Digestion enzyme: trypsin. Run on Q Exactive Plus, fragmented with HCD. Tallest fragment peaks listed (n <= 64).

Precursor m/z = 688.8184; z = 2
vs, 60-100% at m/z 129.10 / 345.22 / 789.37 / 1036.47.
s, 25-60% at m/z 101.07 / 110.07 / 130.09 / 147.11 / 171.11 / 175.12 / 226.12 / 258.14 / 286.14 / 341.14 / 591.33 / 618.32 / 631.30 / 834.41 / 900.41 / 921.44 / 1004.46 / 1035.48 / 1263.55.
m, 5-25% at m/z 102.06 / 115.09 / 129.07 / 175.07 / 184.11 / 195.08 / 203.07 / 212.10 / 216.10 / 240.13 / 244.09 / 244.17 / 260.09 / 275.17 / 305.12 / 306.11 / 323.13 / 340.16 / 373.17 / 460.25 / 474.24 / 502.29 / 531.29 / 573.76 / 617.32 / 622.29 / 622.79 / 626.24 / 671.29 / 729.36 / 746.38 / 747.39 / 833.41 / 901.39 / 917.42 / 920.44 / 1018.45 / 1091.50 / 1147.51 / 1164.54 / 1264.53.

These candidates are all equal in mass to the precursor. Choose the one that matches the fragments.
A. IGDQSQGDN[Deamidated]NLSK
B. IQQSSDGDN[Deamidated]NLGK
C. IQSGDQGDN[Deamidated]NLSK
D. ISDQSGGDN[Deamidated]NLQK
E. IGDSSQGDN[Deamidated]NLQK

E: IGDSSQGDN[Deamidated]NLQK. b and y ions matched to peaks: 5 for A, 2 for B, 2 for C, 6 for D and 12 for E.

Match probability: 95%
Could also be: IGDSSQGDNN[Deamidated]LQK (prob. 5%)
Identified fragments (top candidate): 101.07 [Q immonium], 129.10 [y1-H2O], 130.09 [y1-NH3], 147.11 [y1], 171.11 [b2], 258.14 [a3], 260.09 [int. GDS], 275.17 [y2], 286.14 [b3], 373.17 [b4], 502.29 [y4], 617.32 [y5], 789.37 [y7], 900.41 [y8-NH3], 917.42 [y8], 1004.46 [y9], 1091.50 [y10], 1263.55 [y12]